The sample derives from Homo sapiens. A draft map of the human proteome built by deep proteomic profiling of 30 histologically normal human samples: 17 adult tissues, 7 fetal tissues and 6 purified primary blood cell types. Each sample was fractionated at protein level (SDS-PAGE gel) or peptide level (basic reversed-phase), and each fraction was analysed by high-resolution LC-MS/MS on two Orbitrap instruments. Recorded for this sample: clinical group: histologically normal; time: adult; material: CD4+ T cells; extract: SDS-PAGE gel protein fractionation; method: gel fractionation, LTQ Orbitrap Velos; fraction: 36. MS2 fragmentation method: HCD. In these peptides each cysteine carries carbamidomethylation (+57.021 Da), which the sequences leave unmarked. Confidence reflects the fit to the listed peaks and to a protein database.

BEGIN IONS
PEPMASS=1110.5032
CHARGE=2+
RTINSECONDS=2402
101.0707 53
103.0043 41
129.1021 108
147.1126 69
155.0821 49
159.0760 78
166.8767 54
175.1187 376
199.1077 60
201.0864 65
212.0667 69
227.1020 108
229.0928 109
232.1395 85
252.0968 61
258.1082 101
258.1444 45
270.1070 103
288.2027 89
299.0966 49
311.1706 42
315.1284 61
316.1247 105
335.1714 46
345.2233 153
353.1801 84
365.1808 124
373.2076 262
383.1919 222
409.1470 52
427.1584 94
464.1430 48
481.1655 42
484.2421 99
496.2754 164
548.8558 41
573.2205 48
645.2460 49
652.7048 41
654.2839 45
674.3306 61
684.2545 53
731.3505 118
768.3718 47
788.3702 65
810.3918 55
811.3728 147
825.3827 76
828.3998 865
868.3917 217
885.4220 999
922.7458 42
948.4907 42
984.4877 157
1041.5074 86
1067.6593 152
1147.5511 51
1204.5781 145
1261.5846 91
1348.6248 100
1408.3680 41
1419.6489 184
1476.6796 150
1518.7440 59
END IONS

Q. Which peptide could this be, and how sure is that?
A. AENNSEVGASGYGVPGPTWDRG (prob. 0.99)

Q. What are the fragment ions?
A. 232.1395 (y2), 731.3505 (y6), 788.3702 (y7), 885.4220 (y8), 984.4877 (y9), 1041.5074 (y10), 1204.5781 (y11), 1261.5846 (y12), 1348.6248 (y13), 1419.6489 (y14), 1476.6796 (y15), 201.0864 (b2), 315.1284 (b3), 645.2460 (b6), 868.3917 (y8-NH3), 311.1706 (GVPG internal), 316.1247 (NNS internal), 353.1801 (PGPT internal), 654.2839 (PGPTWD internal)